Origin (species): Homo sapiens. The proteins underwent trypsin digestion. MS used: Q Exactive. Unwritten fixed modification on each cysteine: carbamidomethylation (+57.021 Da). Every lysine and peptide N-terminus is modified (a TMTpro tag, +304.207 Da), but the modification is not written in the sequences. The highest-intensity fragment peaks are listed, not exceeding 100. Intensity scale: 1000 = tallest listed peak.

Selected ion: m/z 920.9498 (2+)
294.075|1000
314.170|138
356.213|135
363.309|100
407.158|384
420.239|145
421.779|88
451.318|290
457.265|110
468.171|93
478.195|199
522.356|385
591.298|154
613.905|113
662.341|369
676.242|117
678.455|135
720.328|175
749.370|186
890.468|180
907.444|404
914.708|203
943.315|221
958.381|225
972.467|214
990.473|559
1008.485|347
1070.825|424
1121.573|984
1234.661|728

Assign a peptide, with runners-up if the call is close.
DGNASGTTLLEALDC
Match confidence: 0.99
Close rivals: none found

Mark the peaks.
y2 at 294.075 | int. LEA at 314.170 | y3 at 407.158 | b1 at 420.239 | int. TLLE at 457.265 | y4 at 478.195 | b3 at 591.298 | b4 at 662.341 | y6 at 720.328 | b5 at 749.370 | b7 at 907.444 | b8-H2O at 990.473 | b8 at 1008.485 | b9 at 1121.573 | b10 at 1234.661

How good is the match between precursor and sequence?
Using the theoretical m/z of 920.9495, one obtains an error of +0.3 ppm.

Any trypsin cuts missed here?
It has none.

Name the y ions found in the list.
y2, y3, y4 and y6.